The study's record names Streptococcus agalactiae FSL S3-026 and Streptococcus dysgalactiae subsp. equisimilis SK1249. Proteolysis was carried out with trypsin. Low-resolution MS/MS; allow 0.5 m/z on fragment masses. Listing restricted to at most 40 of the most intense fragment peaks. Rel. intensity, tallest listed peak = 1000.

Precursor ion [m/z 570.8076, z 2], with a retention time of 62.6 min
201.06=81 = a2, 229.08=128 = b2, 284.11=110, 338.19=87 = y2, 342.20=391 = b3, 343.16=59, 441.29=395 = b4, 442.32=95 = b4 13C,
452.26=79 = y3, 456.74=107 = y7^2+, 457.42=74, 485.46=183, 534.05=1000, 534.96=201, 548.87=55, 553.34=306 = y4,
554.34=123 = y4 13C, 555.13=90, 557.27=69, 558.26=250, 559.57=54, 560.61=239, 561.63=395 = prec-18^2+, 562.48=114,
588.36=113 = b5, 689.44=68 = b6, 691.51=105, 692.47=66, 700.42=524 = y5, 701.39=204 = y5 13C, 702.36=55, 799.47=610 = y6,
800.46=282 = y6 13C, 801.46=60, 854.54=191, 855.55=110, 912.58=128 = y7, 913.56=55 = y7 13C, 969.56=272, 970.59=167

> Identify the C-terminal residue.
Arginine, symbol R.

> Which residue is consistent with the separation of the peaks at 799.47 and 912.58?
A gap of 113.11 fits leucine or isoleucine (L/I), residue mass 113.08.

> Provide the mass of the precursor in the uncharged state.
1139.601 Da, i.e. (m/z − 1.00728) × 2.

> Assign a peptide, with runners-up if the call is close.
DLIVFTNYR
Match probability: 0.99
Not ruled out: none found

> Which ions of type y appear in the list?
y2, y3, y4, y5, y6 and y7.

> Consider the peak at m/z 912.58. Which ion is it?
The ion at m/z 912.58 is y7, corresponding to the last 7 residues (IVFTNYR), charge 1+.

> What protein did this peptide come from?
PH domain-containing protein (QP229_01560, A0AAW6XUS2, Streptococcus agalactiae), residues 42 to 50 (not unique: other genes encoding it, 3).

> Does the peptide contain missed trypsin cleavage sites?
Zero.